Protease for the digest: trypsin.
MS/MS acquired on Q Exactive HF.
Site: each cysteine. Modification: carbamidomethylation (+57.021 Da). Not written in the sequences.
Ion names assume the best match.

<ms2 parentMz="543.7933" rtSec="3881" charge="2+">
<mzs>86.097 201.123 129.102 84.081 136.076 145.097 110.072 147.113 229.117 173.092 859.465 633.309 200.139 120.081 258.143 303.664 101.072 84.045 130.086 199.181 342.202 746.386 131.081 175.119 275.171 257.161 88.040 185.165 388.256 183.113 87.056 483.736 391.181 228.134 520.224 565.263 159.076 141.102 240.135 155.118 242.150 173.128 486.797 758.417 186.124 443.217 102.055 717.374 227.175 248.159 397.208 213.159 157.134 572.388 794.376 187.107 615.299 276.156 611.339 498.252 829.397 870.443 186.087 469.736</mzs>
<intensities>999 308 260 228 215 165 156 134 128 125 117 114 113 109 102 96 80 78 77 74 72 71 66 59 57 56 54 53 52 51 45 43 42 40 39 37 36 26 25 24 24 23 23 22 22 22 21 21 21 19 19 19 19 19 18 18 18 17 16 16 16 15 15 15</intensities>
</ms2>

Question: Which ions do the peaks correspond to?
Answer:
- K-NH3 immonium, 84.08
- L/I immonium, 86.10
- a1, 87.06
- F immonium, 120.08
- y1-H2O, 129.10
- y1-NH3, 130.09
- Y immonium, 136.08
- y1, 147.11
- a2, 200.14
- b2, 228.13
- y3, 397.21
- y4, 498.25
- y5, 611.34
- y6, 758.42
- y7, 859.47

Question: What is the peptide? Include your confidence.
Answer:
#1 NLTFLTSYK 99%
Probable co-eluting peptide: DILIIEDEK [z=2] - b2 229.12, y2 276.16, b3 342.20, y3 391.18, y4 520.22, y5 633.31